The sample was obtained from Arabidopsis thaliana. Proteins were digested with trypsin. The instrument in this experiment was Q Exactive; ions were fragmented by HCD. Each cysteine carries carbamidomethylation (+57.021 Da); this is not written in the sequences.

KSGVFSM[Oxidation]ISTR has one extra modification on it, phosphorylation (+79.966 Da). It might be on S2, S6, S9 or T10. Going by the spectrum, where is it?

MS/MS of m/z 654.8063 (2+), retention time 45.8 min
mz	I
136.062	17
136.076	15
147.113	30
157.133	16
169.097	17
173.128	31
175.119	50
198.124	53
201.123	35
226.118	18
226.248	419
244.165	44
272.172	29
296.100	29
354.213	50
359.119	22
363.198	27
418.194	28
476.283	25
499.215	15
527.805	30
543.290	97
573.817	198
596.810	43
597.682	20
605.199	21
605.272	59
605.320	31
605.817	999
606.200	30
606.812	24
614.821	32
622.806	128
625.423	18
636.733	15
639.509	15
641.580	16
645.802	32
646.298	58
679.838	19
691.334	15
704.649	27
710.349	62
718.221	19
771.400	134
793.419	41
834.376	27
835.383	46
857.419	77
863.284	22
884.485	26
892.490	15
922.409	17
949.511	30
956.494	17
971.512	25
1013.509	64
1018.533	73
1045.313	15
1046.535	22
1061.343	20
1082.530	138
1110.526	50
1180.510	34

The observation of y6 at 710.349, y7 at 857.419 and y9 at 1013.509 is consistent with S2 and inconsistent with S6. The modification must be on S2, not on S9, to fit y6 at 710.349, y7 at 857.419 and y9 at 1013.509. Judged by y6 at 710.349, y7 at 857.419 and y9 at 1013.509, the fit is to S2 and not to T10. The modification is assigned to S2: KS[Phospho]GVFSM[Oxidation]ISTR.

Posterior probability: 99%
Fragment annotation:
175.12 y1
363.20 y3
476.28 y4
710.35 y6
857.42 y7
956.49 y8
1013.51 y9
1180.51 y10
296.10 b2
793.42 y7-CH4SO
892.49 y8-CH4SO
949.51 y9-CH4SO
1082.53 y10-H3PO4
198.12 b2-H3PO4
354.21 b4-H3PO4
605.82 parent-H3PO4++
622.81 parent-CH4SO++
645.80 parent-H2O++
646.30 parent-NH3++
173.13 int. IS-CO
201.12 int. IS